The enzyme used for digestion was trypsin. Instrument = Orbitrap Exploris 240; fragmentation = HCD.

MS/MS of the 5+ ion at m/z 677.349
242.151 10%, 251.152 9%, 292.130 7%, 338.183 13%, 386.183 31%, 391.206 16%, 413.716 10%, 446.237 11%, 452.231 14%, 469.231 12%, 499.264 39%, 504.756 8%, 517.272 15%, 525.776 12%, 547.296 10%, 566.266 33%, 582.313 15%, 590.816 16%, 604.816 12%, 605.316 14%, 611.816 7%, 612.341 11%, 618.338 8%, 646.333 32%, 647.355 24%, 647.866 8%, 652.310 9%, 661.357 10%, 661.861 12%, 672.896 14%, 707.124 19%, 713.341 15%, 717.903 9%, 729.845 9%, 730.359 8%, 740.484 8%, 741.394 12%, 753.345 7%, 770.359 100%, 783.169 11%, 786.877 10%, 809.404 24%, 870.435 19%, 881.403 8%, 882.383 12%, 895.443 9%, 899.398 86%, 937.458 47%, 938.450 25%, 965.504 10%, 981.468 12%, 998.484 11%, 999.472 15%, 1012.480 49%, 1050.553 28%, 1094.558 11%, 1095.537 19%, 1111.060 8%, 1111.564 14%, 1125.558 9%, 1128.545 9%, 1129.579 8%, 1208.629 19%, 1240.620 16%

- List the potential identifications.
  TFHIFYQLLSGAGEHLKSDLLLEGFNNYR, probability 99%

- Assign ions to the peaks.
  770.359 [y6], 899.398 [y7], 1012.480 [y8], 937.458 [b7], 499.264 [b4], 566.266 [y4], 646.333 [b5], 386.183 [b3], 1050.553 [b8], 809.404 [b6], 582.313 [b9 2+], 713.341 [y5], 452.231 [y3], 338.183 [y2], 469.231 [b7 2+], 882.383 [y7-NH3], 525.776 [b8 2+], 1094.558 [y28 3+], 965.504 [y16-H2O 2+], 242.151 [int(QL)], 251.152 [int(HI)], 1125.558 [y9], 1129.579 [b20 2+], 618.338 [a5], 881.403 [y7-H2O], 292.130 [int(YQ)], 753.345 [y6-NH3]

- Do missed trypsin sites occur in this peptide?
  Cleavage was missed after K17, for a total of 1.

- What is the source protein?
  Myosin-10 (MYH10, P35580), residues 280 to 308.